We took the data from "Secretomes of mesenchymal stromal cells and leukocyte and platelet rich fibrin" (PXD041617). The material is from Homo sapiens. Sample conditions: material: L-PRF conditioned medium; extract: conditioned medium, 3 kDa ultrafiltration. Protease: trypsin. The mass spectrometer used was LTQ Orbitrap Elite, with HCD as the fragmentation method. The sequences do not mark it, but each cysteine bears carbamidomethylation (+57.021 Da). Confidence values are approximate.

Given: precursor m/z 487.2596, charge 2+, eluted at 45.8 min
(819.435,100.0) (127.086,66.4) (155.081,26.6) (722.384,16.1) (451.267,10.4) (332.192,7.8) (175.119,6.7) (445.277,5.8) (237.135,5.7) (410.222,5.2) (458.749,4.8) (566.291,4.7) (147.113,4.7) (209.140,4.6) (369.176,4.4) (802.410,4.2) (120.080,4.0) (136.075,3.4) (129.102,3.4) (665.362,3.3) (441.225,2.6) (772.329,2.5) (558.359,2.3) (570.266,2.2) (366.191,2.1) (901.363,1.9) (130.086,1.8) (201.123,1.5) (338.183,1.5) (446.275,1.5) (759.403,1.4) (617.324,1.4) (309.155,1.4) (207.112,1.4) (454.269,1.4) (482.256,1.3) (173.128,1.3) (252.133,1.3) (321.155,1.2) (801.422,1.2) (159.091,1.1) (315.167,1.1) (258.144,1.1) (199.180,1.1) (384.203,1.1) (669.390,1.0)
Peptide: GPPGVDLYR
P(correct): 99%
Monoisotopic mass: 972.5029 Da
Mass error: +1.8 ppm
Backbone bonds with an ion: 8 of 8
Species: Homo sapiens
Measured neutral mass: 972.505 Da
Specificity: one end was not made by the enzyme
Order not shown by the fragments: none
Fragment annotation: {"y7+": 819.435, "a2+": 127.086, "b2+": 155.081, "y6+": 722.384, "y3+": 451.267, "y1+": 175.119, "y7++": 410.222, "y8++": 458.749, "y4+": 566.291, "internal PGVD": 369.176, "y7-NH3+": 802.410, "immonium Y": 136.075, "y5+": 665.362, "y2+": 338.183, "b4+": 309.155, "b3+": 252.133, "y2-NH3+": 321.155, "y7-H2O+": 801.422}